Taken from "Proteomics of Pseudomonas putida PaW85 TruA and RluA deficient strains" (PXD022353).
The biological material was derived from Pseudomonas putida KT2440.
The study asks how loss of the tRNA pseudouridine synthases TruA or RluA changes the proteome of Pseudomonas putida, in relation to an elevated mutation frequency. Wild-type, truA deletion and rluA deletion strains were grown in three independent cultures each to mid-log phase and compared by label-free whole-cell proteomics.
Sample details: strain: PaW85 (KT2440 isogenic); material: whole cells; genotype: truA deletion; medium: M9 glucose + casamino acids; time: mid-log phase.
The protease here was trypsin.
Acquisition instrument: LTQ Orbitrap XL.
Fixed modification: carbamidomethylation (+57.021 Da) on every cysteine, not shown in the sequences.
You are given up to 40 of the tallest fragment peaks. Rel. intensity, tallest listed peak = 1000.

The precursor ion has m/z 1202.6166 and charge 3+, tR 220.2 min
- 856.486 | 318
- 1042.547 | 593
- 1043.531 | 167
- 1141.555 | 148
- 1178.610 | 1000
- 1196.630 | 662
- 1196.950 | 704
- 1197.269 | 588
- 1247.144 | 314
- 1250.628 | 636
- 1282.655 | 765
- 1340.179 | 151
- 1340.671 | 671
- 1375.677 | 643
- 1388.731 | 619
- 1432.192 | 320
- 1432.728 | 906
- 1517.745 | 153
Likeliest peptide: AIATEEKLADAHPAEDLLSLEGMDKDLAAELAVR 0.60
Assigned peaks: b8 (856.49); b10 (1042.55); y22^2+ (1178.61); precursor-H2O^3+ (1196.63); precursor-NH3^3+ (1196.95); y23^2+ (1247.14); b12 (1250.63); y24^2+ (1282.66); y25^2+ (1340.18); y26^2+ (1375.68); y13 (1388.73); y14 (1517.75)